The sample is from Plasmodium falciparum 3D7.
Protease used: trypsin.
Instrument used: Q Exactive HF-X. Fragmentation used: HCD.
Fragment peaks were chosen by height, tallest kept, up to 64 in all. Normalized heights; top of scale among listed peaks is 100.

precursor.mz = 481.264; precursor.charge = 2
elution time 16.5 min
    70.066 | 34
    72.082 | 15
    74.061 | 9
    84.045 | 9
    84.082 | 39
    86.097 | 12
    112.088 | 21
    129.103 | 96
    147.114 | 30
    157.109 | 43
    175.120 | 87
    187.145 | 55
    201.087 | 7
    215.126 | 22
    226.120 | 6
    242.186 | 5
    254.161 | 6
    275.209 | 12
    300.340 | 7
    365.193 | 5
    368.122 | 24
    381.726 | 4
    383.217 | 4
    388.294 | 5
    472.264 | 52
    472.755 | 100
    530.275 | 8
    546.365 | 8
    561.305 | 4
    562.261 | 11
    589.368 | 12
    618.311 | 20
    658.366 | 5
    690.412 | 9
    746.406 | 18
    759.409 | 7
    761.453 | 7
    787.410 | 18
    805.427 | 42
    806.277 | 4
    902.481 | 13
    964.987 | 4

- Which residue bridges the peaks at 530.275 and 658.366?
  The peaks are 128.091 apart, matching lysine (K) with residue mass 128.095.

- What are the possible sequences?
  1. RPFEKER - 0.99

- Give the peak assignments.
  70.066 -> imm P, 84.045 -> imm E-H2O, 84.082 -> imm K-NH3, 112.088 -> imm R-NH3, 157.109 -> y1-H2O, 175.120 -> y1, 254.161 -> b2, 383.217 -> b3-H2O, 472.264 -> prec-H2O^2, 472.755 -> prec-NH3^2, 530.275 -> b4, 561.305 -> y4, 658.366 -> b5, 787.410 -> b6, 805.427 -> y6

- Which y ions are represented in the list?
  y1, y4 and y6.

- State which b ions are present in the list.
  b2, b4, b5 and b6.

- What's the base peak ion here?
  The ion observed at m/z 472.755 is prec-NH3^2. It represents the whole peptide after loss of ammonia.